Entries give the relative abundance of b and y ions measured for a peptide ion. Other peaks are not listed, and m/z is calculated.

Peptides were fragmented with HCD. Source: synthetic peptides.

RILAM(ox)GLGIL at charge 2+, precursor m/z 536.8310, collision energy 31
132.102  12 (y1);
245.186  5 (y2);
301.178  5 (b5(2+));
329.689  9 (b6(2+));
383.277  2 (b3);
386.231  5 (b7(2+));
414.742  12 (b8(2+));
454.314  4 (b4);
601.349  6 (b5);
658.370  30 (b6);
771.455  23 (b7);
828.476  100 (b8);
941.560  18 (b9)

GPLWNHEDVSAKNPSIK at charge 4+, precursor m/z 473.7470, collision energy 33
147.113  69 (y1);
155.081  93 (b2);
222.644  15 (y4(2+));
260.197  20 (y2);
268.166  11 (b3);
343.713  5 (y6(2+));
347.229  15 (y3);
379.232  9 (y7(2+));
422.748  16 (y8(2+));
442.233  9 (y12(3+));
444.282  100 (y4);
472.282  27 (y9(2+));
480.248  9 (y13(3+));
529.796  4 (y10(2+));
542.274  14 (y14(3+));
558.325  46 (y5);
568.262  3 (b10(2+));
579.969  19 (y15(3+));
594.317  11 (y11(2+));
662.846  39 (y12(2+));
686.420  23 (y6);
719.868  28 (y13(2+));
757.457  17 (y7);
812.908  11 (y14(2+));
844.489  25 (y8);
1058.584  9 (y10);
1187.627  3 (y11);
1206.554  4 (b11)

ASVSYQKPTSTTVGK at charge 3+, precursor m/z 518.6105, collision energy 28
159.076  11 (b2);
204.134  4 (y2);
258.145  1 (b3);
303.203  1 (y3);
345.177  2 (b4);
395.719  3 (y8(2+));
459.766  4 (y9(2+));
523.796  5 (y10(2+));
592.330  2 (y6);
605.327  21 (y11(2+));
648.843  100 (y12(2+));
693.378  2 (y7);
698.378  40 (y13(2+));
741.894  20 (y14(2+));
790.430  24 (y8);
918.525  5 (y9);
1046.584  1 (y10)

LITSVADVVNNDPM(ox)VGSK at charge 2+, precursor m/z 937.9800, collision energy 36
147.113  7 (y1);
227.175  59 (b2);
234.145  5 (y2);
291.166  29 (y3);
328.223  12 (b3);
390.235  26 (y4);
415.255  6 (b4);
514.324  2 (b5);
537.270  6 (y5);
634.323  100 (y6);
700.388  4 (b7);
749.350  9 (y7);
863.393  7 (y8);
977.436  13 (y9);
1076.504  12 (y10);
1175.573  2 (y11);
1290.599  4 (y12);
1361.637  5 (y13);
1584.794  1 (b15)

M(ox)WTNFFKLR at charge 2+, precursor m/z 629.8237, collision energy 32
175.119  24 (y1);
288.203  12 (y2);
334.122  25 (b2);
416.298  12 (y3);
435.170  6 (b3);
463.266  12 (y7(2+));
556.306  10 (y8(2+));
563.366  24 (y4);
696.281  3 (b5);
710.435  27 (y5);
824.478  50 (y6);
925.525  100 (y7);
1111.605  19 (y8)

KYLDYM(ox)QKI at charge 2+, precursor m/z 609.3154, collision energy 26
132.102  7 (y1);
260.197  27 (y2);
292.166  33 (b2);
388.255  5 (y3);
405.250  27 (b3);
407.194  4 (y6(2+));
415.691  5 (b6(2+));
520.277  49 (b4);
543.768  22 (b8(2+));
545.268  5 (y8(2+));
683.340  16 (b5);
698.354  53 (y5);
813.381  51 (y6);
830.375  22 (b6);
926.465  100 (y7);
958.434  62 (b7);
1086.529  5 (b8);
1089.529  100 (y8)

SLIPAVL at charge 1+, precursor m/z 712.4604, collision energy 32
201.123  18 (b2);
231.170  25 (y2);
302.207  4 (y3);
314.207  8 (b3);
399.260  100 (y4);
411.260  4 (b4);
482.297  3 (b5);
512.344  4 (y5);
581.366  5 (b6)

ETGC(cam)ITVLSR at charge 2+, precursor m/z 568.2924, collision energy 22
175.119  5 (y1);
231.098  12 (b2);
262.151  27 (y2);
375.235  45 (y3);
424.737  6 (y7(2+));
448.150  5 (b4);
453.247  8 (y8(2+));
474.303  29 (y4);
503.771  8 (y9(2+));
561.234  6 (b5);
575.351  100 (y5);
662.281  2 (b6);
688.435  47 (y6);
761.350  1 (b7);
848.466  7 (y7);
874.434  3 (b8);
905.487  34 (y8)

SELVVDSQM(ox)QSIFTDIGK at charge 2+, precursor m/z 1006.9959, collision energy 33
147.113  6 (y1);
204.134  34 (y2);
217.082  57 (b2);
317.218  14 (y3);
330.166  100 (b3);
429.234  39 (b4);
432.245  13 (y4);
528.303  5 (b5);
533.293  21 (y5);
680.361  37 (y6);
793.445  8 (y7);
880.477  13 (y8);
1008.536  7 (y9);
1155.571  7 (y10);
1283.630  5 (y11);
1370.662  6 (y12);
1485.689  11 (y13);
1584.757  6 (y14)

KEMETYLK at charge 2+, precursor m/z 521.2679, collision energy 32
147.113  72 (y1);
258.145  13 (b2);
260.197  31 (y2);
389.185  6 (b3);
423.260  17 (y3);
518.228  4 (b4);
524.308  21 (y4);
619.276  18 (b5);
653.350  21 (y5);
782.339  27 (b6);
784.391  82 (y6);
895.423  30 (b7);
913.434  100 (y7)

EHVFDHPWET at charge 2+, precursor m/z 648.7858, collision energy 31
120.066  9 (y1);
267.109  100 (b2);
366.177  36 (b3);
383.169  7 (b6(2+));
435.187  7 (y3);
513.246  5 (b4);
515.735  9 (y8(2+));
524.735  15 (b8(2+));
532.240  43 (y4);
584.265  8 (y9(2+));
589.257  10 (b9(2+));
628.273  13 (b5);
669.299  5 (y5);
765.331  36 (b6);
931.394  26 (y7);
1030.463  34 (y8)

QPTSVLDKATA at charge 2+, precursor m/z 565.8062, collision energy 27
191.103  35 (y2);
226.119  4 (b2);
262.140  4 (y3);
359.211  4 (y7(2+));
390.235  11 (y4);
453.251  13 (y9(2+));
501.777  9 (y10(2+));
505.262  30 (y5);
513.267  11 (b5);
521.282  17 (b10(2+));
618.346  100 (y6);
717.414  24 (y7);
804.446  20 (y8);
905.494  26 (y9);
940.510  2 (b9);
1041.557  2 (b10)

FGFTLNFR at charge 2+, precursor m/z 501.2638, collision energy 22
175.119  13 (y1);
205.097  54 (b2);
322.187  31 (y2);
352.166  23 (b3);
399.219  39 (y6(2+));
427.730  2 (y7(2+));
436.230  58 (y3);
453.213  15 (b4);
549.314  58 (y4);
566.297  7 (b5);
650.362  100 (y5);
680.340  4 (b6);
797.430  60 (y6);
854.452  75 (y7)